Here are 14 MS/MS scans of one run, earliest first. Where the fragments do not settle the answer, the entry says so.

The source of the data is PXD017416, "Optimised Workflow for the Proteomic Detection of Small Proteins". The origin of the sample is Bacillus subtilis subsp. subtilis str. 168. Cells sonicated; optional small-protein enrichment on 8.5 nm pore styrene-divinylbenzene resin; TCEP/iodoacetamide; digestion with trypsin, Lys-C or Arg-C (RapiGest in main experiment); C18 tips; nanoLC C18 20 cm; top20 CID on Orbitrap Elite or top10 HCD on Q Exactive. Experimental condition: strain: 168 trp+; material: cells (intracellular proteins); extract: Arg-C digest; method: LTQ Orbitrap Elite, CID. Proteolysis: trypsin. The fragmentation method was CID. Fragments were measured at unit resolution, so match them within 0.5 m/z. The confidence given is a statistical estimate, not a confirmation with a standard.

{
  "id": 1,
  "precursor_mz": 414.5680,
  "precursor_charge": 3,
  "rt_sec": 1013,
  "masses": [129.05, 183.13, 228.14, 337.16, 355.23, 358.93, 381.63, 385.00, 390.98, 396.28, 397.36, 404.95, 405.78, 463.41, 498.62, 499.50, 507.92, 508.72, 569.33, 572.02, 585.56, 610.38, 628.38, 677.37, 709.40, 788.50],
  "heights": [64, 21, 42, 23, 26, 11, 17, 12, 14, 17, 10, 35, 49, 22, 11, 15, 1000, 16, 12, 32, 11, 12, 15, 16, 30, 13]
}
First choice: VKPEDMVKPKA (probable, 85%)
Intensity explained: 73%; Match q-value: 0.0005; Observed mass: 1240.682 Da
Matched peaks: 507.92 -> y9++, 228.14 -> b2, 572.02 -> y10++, 337.16 -> y6++, 788.50 -> y7, 569.33 -> b5

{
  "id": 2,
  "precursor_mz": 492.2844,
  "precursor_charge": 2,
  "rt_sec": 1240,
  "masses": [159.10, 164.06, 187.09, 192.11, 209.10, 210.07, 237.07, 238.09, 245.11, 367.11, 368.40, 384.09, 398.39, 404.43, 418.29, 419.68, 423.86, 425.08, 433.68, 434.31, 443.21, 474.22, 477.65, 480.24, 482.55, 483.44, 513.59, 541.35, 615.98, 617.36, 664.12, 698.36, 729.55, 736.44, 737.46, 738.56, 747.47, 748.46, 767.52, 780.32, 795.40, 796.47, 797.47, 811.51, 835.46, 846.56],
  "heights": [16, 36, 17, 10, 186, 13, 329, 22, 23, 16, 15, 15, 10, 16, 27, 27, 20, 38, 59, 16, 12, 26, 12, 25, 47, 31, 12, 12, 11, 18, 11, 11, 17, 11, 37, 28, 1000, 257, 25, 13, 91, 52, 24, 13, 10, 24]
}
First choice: HVPGIIYGK (secure, 99%)
Intensity explained: 67%; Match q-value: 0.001; Observed mass: 982.554 Da
Matched peaks: 747.47 -> y7, 237.07 -> b2, 748.46 -> y7 isotope, 209.10 -> a2, 480.24 -> y4, 846.56 -> y8, 423.86 -> y8++

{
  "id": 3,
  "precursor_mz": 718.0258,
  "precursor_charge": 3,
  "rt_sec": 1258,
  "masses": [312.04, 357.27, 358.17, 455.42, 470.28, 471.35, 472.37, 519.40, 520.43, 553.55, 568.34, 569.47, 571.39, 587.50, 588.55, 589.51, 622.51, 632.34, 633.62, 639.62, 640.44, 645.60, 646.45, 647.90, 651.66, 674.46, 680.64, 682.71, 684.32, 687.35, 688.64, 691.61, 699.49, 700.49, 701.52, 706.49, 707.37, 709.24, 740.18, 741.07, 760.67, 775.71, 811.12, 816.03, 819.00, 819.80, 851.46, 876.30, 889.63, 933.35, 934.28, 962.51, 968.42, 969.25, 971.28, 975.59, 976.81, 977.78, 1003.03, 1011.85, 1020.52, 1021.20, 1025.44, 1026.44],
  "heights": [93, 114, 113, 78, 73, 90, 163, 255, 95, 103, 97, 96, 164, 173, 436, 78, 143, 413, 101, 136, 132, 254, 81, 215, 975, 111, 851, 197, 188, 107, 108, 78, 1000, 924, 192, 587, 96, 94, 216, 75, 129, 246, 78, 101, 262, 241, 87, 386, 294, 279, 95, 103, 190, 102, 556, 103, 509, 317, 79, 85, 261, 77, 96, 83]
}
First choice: LSSNNSASQKN[+0.9840]MEKLSSGLR (favoured, 70%); LSSNNSASQ[+0.9840]KNMEKLSSGLR (outside chance, 25%)
The doubt is over which residue is modified.
Observed mass: 2151.056 Da
Matched peaks (best match): 651.66 -> y18+++, 680.64 -> y19+++, 976.81 -> y18++, 876.30 -> y16++, 889.63 -> y8, 933.35 -> y17++ or b18++, 819.00 -> y15++, 519.40 -> y5, 775.71 -> y14++, 740.18 -> y13++, 760.67 -> y7, 674.46 -> b7, 568.34 -> y10++, 520.43 -> y5 isotope

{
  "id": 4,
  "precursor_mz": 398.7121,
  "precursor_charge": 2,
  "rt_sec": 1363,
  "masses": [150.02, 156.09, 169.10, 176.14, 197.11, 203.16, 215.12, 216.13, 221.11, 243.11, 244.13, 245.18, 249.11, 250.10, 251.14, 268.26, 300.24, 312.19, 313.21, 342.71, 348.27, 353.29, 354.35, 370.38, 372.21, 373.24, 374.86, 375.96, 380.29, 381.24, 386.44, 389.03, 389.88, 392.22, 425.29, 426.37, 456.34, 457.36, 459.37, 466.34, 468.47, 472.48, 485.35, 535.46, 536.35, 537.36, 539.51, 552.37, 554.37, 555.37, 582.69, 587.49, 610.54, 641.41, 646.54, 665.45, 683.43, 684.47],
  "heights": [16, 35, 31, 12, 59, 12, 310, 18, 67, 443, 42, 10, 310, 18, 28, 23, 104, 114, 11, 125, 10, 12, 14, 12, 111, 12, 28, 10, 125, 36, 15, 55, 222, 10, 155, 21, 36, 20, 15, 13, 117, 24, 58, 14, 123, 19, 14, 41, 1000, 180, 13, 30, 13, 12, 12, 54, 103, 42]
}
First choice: LEELGVH (secure, 99%)
Intensity explained: 65%; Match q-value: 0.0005; Observed mass: 795.410 Da
Matched peaks: 554.37 -> y5, 243.11 -> b2, 215.12 -> a2, 389.88 -> precursor-H2O++, 555.37 -> y5 isotope, 425.29 -> y4, 536.35 -> y5-H2O, 312.19 -> y3, 372.21 -> b3, 683.43 -> y6, 485.35 -> b4, 665.45 -> y6-H2O, 684.47 -> y6 isotope, 156.09 -> y1, 426.37 -> y4 isotope, 537.36 -> y5-H2O isotope, 373.24 -> b3 isotope

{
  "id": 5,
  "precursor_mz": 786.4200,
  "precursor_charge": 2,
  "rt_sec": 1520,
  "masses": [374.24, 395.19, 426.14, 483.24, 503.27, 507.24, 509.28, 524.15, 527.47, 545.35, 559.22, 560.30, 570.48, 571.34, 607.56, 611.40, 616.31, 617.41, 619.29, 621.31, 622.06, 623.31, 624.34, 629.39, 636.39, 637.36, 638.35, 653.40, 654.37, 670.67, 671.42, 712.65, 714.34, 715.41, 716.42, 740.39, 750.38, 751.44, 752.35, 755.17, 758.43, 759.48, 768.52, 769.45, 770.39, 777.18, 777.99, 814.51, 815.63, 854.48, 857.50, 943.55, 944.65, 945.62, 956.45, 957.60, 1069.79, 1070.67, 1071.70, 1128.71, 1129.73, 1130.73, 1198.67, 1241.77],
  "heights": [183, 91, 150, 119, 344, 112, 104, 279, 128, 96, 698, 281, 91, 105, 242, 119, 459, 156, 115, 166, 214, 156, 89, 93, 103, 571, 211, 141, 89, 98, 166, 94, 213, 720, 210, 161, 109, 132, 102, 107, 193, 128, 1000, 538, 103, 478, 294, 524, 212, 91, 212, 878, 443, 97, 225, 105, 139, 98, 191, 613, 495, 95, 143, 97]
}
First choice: GSGELGKEVVIEAQR (secure, 99%)
Intensity explained: 49%; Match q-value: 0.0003; Observed mass: 1570.825 Da
Matched peaks: 943.55 -> y8, 715.41 -> y6, 1128.71 -> y10, 814.51 -> y7, 1129.73 -> y10 isotope, 777.18 -> precursor-H2O++, 616.31 -> y5, 944.65 -> y8 isotope, 503.27 -> y4, 956.45 -> b10, 815.63 -> y7 isotope, 857.50 -> b9, 716.42 -> y6 isotope, 758.43 -> b8, 1071.70 -> y9, 374.24 -> y3, 740.39 -> b8-H2O, 617.41 -> y5 isotope, 426.14 -> b5-H2O, 1198.67 -> b12, 483.24 -> b6-H2O, 611.40 -> b7-H2O, 957.60 -> b10 isotope, 1241.77 -> y11, 629.39 -> b7

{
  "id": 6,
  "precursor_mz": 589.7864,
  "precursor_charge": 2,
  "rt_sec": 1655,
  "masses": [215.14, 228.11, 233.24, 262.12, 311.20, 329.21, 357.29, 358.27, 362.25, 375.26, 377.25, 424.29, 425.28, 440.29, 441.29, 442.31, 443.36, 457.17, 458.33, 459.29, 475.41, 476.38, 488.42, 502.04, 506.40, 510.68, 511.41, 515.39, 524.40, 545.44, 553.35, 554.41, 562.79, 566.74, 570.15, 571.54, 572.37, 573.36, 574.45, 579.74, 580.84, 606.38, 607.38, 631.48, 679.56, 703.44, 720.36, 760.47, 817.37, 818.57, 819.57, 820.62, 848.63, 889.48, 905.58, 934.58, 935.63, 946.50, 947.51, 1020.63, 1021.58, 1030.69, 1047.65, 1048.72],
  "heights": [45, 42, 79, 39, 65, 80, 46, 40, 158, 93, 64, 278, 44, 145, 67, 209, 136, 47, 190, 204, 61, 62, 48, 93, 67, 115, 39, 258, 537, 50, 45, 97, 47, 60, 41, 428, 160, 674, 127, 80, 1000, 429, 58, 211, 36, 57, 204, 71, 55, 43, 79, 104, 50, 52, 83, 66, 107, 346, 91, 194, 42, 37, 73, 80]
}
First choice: ASDGKFPGGETL (secure, 99%)
Intensity explained: 60%; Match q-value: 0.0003; Observed mass: 1177.558 Da
Matched peaks: 580.84 -> precursor-H2O++, 573.36 -> y6, 524.40 -> b11++, 606.38 -> b6, 946.50 -> b10, 442.31 -> b5-NH3, 720.36 -> y7, 459.29 -> b5, 1020.63 -> y10, 458.33 -> y5-H2O, 362.25 -> y3, 574.45 -> y6 isotope, 554.41 -> y11++, 502.04 -> y10-H2O++, 947.51 -> b10 isotope, 905.58 -> y9, 233.24 -> y2, 1047.65 -> b11, 760.47 -> b8, 476.38 -> y5, 607.38 -> b6 isotope, 703.44 -> b7, 817.37 -> b9, 848.63 -> y8, 215.14 -> y2-H2O, 1021.58 -> y10 isotope

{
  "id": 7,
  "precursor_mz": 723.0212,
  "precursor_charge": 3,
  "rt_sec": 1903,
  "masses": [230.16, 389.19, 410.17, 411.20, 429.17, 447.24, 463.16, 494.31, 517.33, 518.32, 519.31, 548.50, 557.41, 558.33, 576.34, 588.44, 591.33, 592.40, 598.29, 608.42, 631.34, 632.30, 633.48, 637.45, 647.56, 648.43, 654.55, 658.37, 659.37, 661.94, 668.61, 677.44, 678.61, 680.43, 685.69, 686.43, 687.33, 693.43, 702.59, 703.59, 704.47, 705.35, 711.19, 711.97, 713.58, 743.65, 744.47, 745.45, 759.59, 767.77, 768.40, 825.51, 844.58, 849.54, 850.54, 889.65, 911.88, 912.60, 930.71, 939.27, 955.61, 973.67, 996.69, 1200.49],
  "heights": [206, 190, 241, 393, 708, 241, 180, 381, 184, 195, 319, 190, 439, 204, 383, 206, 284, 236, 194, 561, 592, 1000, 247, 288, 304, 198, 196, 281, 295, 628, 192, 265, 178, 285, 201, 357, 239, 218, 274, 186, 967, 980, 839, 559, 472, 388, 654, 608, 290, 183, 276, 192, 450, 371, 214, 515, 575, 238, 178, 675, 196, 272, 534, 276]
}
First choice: AMAKQYGVESQEVLNQ[+0.9840]VDR isolated at M+1 (favoured, 80%); AMAKQYGVESQ[+0.9840]EVLNQVDR isolated at M+1 (outside chance, 5%)
Observed mass: 2166.042 Da (M+1 peak)
Matched peaks (best match): 632.30 -> y5, 711.19 -> b13++, 939.27 -> b17++, 661.94 -> b12++, 996.69 -> b18++, 889.65 -> b16++, 844.58 -> y7, 849.54 -> b8, 659.37 -> y11++, 702.59 -> b13-H2O++, 973.67 -> y8, 633.48 -> y5 isotope, 693.43 -> b6, 850.54 -> b8 isotope, 588.44 -> b11-H2O++, 955.61 -> y8-H2O, 518.32 -> y4, 389.19 -> y3, 767.77 -> b14++

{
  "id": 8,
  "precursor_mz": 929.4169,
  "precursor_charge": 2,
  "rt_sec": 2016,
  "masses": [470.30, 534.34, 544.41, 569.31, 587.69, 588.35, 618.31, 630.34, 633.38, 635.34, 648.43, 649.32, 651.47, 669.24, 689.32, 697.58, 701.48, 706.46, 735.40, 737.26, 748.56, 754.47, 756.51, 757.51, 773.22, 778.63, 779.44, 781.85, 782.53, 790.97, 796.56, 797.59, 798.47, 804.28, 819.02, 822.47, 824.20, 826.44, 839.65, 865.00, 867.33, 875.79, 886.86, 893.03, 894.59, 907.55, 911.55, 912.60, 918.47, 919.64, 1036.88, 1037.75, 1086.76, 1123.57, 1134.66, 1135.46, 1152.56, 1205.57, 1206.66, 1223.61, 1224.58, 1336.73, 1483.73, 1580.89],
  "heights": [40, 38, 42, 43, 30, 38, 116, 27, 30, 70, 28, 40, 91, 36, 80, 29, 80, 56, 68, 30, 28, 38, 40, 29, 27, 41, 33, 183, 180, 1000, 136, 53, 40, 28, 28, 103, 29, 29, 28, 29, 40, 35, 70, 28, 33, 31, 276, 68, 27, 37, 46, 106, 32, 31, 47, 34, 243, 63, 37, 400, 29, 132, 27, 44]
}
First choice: YNPFLADTNSSNTEER (secure, 99%)
Intensity explained: 54%; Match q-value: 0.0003; Observed mass: 1856.819 Da
Matched peaks: 790.97 -> y14++, 1223.61 -> y11, 1152.56 -> y10, 1336.73 -> y12, 618.31 -> b5-NH3, 1037.75 -> y9, 822.47 -> y7, 689.32 -> b6-NH3, 635.34 -> b5, 735.40 -> y6, 1205.57 -> y11-H2O, 706.46 -> b6, 1134.66 -> y10-H2O, 1580.89 -> y14, 534.34 -> y4, 1123.57 -> b10, 1224.58 -> y11 isotope, 648.43 -> y5, 918.47 -> y8-H2O, 630.34 -> y5-H2O, 1483.73 -> y13

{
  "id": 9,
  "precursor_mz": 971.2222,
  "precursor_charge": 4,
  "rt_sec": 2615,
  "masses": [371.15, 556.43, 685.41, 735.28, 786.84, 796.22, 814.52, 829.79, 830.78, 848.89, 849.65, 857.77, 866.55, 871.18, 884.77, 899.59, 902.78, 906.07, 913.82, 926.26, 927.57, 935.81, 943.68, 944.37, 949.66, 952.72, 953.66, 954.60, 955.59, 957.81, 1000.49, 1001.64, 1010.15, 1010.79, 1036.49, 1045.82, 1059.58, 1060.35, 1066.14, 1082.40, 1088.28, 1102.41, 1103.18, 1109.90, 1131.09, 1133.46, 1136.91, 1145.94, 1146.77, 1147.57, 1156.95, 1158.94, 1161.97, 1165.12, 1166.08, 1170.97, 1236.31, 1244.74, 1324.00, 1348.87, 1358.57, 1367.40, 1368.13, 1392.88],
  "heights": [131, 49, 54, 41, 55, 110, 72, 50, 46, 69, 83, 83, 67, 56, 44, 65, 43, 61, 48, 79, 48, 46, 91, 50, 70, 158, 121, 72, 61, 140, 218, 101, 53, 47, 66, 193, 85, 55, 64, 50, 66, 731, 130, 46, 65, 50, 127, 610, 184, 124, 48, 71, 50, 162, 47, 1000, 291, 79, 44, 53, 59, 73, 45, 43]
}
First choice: KVYVEGSSSDIQ[+0.9840]VPMREIALSPTTGSFGEEENAPVR isolated at M+1 (uncertain, 60%); KVYVEGSSSDIQVPMREIALSPTTGSFGEEENAPVR isolated at M+2 (outside chance, 30%)
Either deamidation, or the instrument picked a heavier isotope.
Observed mass: 3880.860 Da (M+1 peak)
Matched peaks (best match): 1170.97 -> b33+++, 1102.41 -> b20++, 1145.94 -> b21++, 1000.49 -> y9, 1045.82 -> b19++, 371.15 -> y3, 796.22 -> y15++ or y7-H2O, 1001.64 -> y9 isotope, 943.68 -> y8, 1244.74 -> y23++, 814.52 -> y7, 685.41 -> y6, 556.43 -> y5

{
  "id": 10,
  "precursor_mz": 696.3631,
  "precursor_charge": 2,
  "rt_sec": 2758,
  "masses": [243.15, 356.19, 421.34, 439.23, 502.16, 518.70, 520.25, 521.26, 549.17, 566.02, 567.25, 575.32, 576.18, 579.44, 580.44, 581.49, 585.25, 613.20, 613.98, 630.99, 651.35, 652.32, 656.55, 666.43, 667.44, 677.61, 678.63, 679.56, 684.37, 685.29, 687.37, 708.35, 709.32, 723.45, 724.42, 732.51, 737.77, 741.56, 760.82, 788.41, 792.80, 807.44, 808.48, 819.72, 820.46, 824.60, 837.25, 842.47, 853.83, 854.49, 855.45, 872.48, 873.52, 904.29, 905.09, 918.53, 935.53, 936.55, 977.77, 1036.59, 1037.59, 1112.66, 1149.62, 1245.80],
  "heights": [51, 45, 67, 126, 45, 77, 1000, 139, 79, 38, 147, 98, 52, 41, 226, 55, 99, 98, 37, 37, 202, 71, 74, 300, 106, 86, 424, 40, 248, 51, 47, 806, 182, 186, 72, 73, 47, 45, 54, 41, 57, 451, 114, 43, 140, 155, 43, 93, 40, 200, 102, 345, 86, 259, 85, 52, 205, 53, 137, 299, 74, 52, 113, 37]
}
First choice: ELLTQVGMPFQ[+0.9840]K (probable, 95%)
Intensity explained: 66%; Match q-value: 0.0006; Observed mass: 1390.712 Da
Matched peaks: 520.25 -> y4, 708.35 -> y6, 807.44 -> y7, 872.48 -> b8, 666.43 -> b6-H2O, 1036.59 -> y9, 684.37 -> b6, 935.53 -> y8, 651.35 -> y5, 854.49 -> b8-H2O, 723.45 -> b7-H2O, 709.32 -> y6 isotope, 567.25 -> b5-H2O, 521.26 -> y4 isotope, 439.23 -> b4-H2O, 808.48 -> y7 isotope, 1149.62 -> y10, 585.25 -> b5, 575.32 -> y10++, 873.52 -> b8 isotope, 518.70 -> y9++, 1037.59 -> y9 isotope, 652.32 -> y5 isotope, 936.55 -> y8 isotope, 918.53 -> y8-NH3, 685.29 -> b6 isotope, 243.15 -> b2, 687.37 -> precursor-H2O++, 741.56 -> b7, 356.19 -> b3

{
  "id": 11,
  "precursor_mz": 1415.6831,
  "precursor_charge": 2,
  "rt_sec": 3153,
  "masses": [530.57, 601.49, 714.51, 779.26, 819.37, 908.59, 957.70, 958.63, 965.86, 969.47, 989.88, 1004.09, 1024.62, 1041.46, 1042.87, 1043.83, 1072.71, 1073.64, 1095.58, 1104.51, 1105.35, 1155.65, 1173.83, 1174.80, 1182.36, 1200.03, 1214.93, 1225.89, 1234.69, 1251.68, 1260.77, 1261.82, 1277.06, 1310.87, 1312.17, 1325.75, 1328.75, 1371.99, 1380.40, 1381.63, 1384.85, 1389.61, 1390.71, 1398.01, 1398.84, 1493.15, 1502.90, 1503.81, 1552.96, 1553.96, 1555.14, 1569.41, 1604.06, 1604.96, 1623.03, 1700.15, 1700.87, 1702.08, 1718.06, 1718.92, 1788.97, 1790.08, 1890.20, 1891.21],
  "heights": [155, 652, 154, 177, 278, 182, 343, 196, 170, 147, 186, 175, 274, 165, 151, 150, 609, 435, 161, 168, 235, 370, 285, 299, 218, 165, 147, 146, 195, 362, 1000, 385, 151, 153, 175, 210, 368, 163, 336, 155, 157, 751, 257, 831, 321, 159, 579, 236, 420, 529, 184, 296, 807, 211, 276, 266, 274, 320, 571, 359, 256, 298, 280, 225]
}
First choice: DVNQQLDQTANTLESTDQDIANQIR (secure, 99%)
Intensity explained: 51%; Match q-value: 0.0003; Observed mass: 2829.352 Da
Matched peaks: 1260.77 -> y11, 1604.06 -> y14, 601.49 -> y5, 1072.71 -> y9, 1502.90 -> y13, 1718.06 -> y15, 1073.64 -> y9 isotope, 1552.96 -> b14-H2O, 1261.82 -> y11 isotope, 1328.75 -> b12, 1251.68 -> y22++, 1718.92 -> y15 isotope, 957.70 -> y8, 1790.08 -> y16 isotope, 1173.83 -> y10, 1890.20 -> y17, 1024.62 -> b9-H2O, 1700.87 -> y15-NH3, 1788.97 -> y16, 1503.81 -> y13 isotope, 1891.21 -> y17 isotope, 1604.96 -> y14 isotope, 958.63 -> y8 isotope, 1095.58 -> b10-H2O, 530.57 -> y4, 714.51 -> y6

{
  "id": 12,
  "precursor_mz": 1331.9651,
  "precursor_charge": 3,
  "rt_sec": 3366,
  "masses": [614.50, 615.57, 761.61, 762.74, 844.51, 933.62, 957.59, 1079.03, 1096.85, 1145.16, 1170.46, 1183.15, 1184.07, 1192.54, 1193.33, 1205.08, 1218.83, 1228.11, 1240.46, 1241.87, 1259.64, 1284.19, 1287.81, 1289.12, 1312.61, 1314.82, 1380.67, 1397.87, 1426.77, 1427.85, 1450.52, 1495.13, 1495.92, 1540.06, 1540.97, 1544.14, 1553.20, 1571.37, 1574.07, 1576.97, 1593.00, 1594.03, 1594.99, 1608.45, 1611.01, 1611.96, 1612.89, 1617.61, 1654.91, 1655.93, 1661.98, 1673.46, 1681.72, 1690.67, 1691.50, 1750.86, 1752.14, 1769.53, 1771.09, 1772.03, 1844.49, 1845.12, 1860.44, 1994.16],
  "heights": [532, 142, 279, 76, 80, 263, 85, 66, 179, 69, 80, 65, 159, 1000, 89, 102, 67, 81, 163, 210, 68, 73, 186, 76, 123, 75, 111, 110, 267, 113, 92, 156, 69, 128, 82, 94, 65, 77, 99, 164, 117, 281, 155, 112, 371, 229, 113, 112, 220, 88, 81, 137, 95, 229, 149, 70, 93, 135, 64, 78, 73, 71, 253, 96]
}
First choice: Q[+0.9840]FPEEYTKNLFNVPETSSNLDINSEYTAFPVENR (uncertain, 40%); QFPEEYTKNLFNVPETSSNLDINSEYTAFPVENR isolated at M+1 (outside chance, 20%); QFPEEYTKNLFN[+0.9840]VPETSSNLDINSEYTAFPVENR (outside chance, 10%); QFPEEYTKNLFNVPETSSN[+0.9840]LDINSEYTAFPVENR (outside chance, 5%)
Observed mass: 3992.873 Da
Matched peaks (best match): 1192.54 -> y21++, 614.50 -> y5, 761.61 -> y6, 1426.77 -> y12, 933.62 -> y8, 1654.91 -> y14, 1241.87 -> y22++, 615.57 -> y5 isotope, 1427.85 -> y12 isotope, 1617.61 -> b28++, 1608.45 -> b28-H2O++, 1655.93 -> y14 isotope, 1228.11 -> b21++, 1289.12 -> y33+++, 762.74 -> y6 isotope, 1844.49 -> b32-H2O++, 1079.03 -> y19++, 1183.15 -> y21-H2O++

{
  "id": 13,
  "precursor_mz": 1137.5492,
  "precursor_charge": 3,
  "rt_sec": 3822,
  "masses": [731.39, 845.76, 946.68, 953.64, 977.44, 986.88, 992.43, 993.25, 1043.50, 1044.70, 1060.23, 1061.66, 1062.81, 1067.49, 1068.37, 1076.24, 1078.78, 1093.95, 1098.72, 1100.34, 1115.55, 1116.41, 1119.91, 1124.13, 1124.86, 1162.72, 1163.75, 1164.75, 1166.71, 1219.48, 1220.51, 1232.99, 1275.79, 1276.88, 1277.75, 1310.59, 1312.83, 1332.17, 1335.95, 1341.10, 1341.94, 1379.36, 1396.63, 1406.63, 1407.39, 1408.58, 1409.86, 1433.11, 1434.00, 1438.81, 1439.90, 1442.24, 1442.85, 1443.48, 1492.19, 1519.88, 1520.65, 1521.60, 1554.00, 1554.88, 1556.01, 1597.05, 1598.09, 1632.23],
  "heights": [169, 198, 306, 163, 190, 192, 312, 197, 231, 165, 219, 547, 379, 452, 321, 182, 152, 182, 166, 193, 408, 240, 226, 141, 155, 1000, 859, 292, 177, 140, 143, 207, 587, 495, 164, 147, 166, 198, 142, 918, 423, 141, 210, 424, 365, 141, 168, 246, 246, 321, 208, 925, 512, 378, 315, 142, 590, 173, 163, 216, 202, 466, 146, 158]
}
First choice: EAGLGVAMGNAQDIVKETADYITDTN[+0.9840]IEDGVAK isolated at M+1 (uncertain, 50%); EAGLGVAMGN[+0.9840]AQDIVKETADYITDTNIEDGVAK isolated at M+1 (outside chance, 35%)
Observed mass: 3409.626 Da (M+1 peak)
Matched peaks (best match): 1442.24 -> y27++, 1520.65 -> y29++, 1597.05 -> b31++, 1067.49 -> b21++, 1406.63 -> y26++, 1492.19 -> y28++, 992.43 -> y18++, 1554.88 -> y14, 1556.01 -> y14 isotope, 731.39 -> y7, 1409.86 -> b15-NH3, 1312.83 -> y24++, 1098.72 -> y20++, 953.64 -> b11-H2O, 1220.51 -> y22++, 1124.13 -> b22++

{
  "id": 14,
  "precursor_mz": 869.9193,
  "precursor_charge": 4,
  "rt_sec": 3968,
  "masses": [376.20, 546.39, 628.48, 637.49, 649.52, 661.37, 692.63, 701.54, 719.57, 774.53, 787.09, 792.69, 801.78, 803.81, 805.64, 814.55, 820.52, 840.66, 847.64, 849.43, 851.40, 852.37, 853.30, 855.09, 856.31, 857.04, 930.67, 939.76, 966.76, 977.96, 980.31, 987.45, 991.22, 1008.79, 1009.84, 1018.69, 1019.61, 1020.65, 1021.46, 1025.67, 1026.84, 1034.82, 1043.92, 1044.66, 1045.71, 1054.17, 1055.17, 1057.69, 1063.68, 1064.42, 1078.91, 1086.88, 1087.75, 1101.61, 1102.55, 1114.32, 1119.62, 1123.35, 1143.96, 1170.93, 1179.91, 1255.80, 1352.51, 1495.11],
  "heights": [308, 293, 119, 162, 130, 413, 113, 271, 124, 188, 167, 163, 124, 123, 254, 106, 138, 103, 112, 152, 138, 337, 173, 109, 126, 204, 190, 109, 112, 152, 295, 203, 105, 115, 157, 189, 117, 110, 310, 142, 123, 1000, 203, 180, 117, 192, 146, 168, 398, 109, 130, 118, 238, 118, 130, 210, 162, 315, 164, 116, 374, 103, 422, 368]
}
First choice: AGNTGTQDKATDLQSIQDEISALTDEIDGISNR (secure, 99%)
Intensity explained: 38%; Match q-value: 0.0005; Observed mass: 3475.648 Da
Matched peaks: 1352.51 -> b26++, 661.37 -> y6, 1179.91 -> b23++, 1495.11 -> b29++, 1123.35 -> b22++, 376.20 -> y3, 546.39 -> y5, 701.54 -> b14++, 1087.75 -> b21++, 1114.32 -> b22-H2O++, 987.45 -> b19++, 1018.69 -> y9, 774.53 -> y7, 792.69 -> b16-H2O++, 637.49 -> b13++, 1119.62 -> y10, 1102.55 -> y10-NH3 or y20++, 801.78 -> b16++, 1101.61 -> y10-H2O, 1019.61 -> y9 isotope